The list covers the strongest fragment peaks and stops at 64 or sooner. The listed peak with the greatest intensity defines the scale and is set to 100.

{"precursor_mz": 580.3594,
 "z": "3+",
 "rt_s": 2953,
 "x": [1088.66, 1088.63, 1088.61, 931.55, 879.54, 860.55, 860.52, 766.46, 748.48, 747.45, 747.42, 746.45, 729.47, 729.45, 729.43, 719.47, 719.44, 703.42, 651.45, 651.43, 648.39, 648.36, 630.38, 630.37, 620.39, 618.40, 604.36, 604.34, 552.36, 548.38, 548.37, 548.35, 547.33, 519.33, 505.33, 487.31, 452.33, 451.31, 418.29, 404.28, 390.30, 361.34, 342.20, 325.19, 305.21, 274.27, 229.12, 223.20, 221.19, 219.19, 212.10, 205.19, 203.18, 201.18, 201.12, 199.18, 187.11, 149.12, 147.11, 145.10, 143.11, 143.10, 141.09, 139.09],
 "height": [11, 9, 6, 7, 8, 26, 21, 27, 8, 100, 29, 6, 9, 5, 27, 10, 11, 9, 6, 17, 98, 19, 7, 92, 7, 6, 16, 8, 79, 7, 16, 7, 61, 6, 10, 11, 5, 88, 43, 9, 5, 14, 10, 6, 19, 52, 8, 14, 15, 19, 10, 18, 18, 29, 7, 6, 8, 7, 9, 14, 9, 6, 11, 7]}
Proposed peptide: [+304.2054]-LETVILDVTK[+304.2054]
Confidence: 99%
Mods: an iTRAQ 8-plex tag on the N-terminus and an iTRAQ 8-plex tag on K10; Formula: C65[13C]14H139N17[15N]2O23; Theoretical neutral mass: 1738.0702 Da; Mass error: -7.9 ppm; Explained intensity: 49%; Bonds covered: 9 of 9; Measured neutral mass: 1738.056 Da; Order not fixed by the main ion series: none
Fragment matches: 201.12 = int(TV) | 229.12 = int(LD) | 305.21 = intact tag | 390.30 = a1 | 418.29 = b1 | 451.31 = y1 | 519.33 = a2 | 547.33 = b2 | 552.36 = y2 | 620.39 = a3 | 630.38 = b3-H2O | 648.39 = b3 | 651.43 = y3 | 729.45 = b4-H2O | 747.45 = b4 | 766.46 = y4 | 860.55 = b5 | 879.54 = y5 | 1088.66 = b7

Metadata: This one is from Felis catus. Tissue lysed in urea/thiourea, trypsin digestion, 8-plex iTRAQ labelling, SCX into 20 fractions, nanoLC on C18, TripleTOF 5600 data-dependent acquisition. Sample details: time: 7 days post-infection. Proteins were digested with trypsin. Which instrument? TripleTOF 5600.